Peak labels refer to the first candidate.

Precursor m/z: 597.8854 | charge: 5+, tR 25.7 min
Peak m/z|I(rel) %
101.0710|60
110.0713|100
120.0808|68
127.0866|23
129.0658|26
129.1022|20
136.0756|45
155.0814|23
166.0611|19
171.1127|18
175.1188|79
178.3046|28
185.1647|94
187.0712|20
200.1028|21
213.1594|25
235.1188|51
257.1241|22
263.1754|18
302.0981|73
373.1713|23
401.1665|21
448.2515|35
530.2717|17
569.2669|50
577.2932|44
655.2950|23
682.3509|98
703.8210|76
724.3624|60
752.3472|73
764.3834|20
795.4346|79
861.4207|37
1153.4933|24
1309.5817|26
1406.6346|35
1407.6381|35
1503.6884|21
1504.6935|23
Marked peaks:
110.0713: H immonium
185.1647: a2
175.1188: y1
703.8210: y12²⁺
752.3472: y13²⁺
120.0808: F immonium
101.0710: Q immonium
724.3624: y6
235.1188: internal PH
577.2932: y5
861.4207: y7
1407.6381: y12+i
448.2515: y4
1406.6346: y12
1309.5817: y11
129.0658: internal GA
213.1594: b2
1153.4933: y9
127.0866: internal PG-CO
155.0814: internal PG
655.2950: y11²⁺
1504.6935: y13+i
257.1241: internal GAQ
200.1028: internal AQ
1503.6884: y13
187.0712: internal AD
171.1127: internal LG
Proposed peptide: VLGAQADPHGKFNM(+15.99)PPGVM(+31.99)EHFETATR
Probability correct: 0.40
Other possibilities: nothing close
Neutral mass: 2984.391 Da

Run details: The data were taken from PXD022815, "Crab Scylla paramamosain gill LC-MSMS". The analysed material came from Scylla paramamosain. Enzyme used for proteolysis: trypsin. Instrument = Orbitrap Fusion Lumos; fragmentation = HCD.